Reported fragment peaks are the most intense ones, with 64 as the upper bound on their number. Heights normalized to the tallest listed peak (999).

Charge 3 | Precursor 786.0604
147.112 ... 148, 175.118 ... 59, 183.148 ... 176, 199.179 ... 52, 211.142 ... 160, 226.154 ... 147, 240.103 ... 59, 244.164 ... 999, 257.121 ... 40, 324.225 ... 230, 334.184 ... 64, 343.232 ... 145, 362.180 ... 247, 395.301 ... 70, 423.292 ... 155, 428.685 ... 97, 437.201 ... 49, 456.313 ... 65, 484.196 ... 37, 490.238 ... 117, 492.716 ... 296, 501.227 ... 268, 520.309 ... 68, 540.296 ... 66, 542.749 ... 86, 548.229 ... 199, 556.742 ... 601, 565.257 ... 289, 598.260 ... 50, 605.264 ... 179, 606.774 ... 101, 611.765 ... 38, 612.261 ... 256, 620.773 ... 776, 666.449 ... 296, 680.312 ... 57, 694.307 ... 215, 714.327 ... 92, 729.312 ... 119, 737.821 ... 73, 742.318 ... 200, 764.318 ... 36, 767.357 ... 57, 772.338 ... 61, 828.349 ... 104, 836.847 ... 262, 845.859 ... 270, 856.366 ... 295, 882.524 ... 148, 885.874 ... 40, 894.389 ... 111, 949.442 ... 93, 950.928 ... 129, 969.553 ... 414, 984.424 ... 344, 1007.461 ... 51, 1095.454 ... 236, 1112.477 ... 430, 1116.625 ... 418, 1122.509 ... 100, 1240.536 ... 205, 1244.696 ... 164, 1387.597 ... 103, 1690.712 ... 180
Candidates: {"[Gln->pyro-Glu]-QLHQDHNQQQFSSEPILVPK": 0.99}
Mods: cyclisation to pyroglutamate on the N-terminus; Monoisotopic mass: 2355.1608 Da; Observed mass: 2355.159 Da; Order taken from the database: Q1-H3, S13-E14
Peak labels:
y1: 147.112
PI-CO internal: 183.148
PI internal: 211.142
y2-H2O: 226.154
y2: 244.164
QQ internal: 257.121
PIL internal: 324.225
a3: 334.184
y3: 343.232
b3: 362.180
PILV internal: 423.292
b7 2+: 428.685
y4: 456.313
b8-NH3 2+: 484.196
b4: 490.238
b8 2+: 492.716
b9-NH3 2+: 548.229
b9 2+: 556.742
b5: 605.264
b10-H2O 2+: 611.765
b10-NH3 2+: 612.261
b10 2+: 620.773
y6: 666.449
b11 2+: 694.307
a6: 714.327
b12-NH3 2+: 729.312
b12 2+: 737.821
b6: 742.318
b13-H2O 2+: 772.338
b14-H2O 2+: 836.847
b14 2+: 845.859
b7: 856.366
y8: 882.524
b15-NH3 2+: 885.874
b15 2+: 894.389
b16 2+: 950.928
y9: 969.553
b8: 984.424
b17 2+: 1007.461
b9-NH3: 1095.454
b9: 1112.477
y10: 1116.625
b10: 1240.536
b11: 1387.597
b14: 1690.712

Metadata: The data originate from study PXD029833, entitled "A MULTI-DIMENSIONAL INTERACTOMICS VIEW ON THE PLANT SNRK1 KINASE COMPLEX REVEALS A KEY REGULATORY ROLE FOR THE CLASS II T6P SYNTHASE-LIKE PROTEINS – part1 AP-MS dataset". Organism of origin: Arabidopsis thaliana. The protease here was trypsin.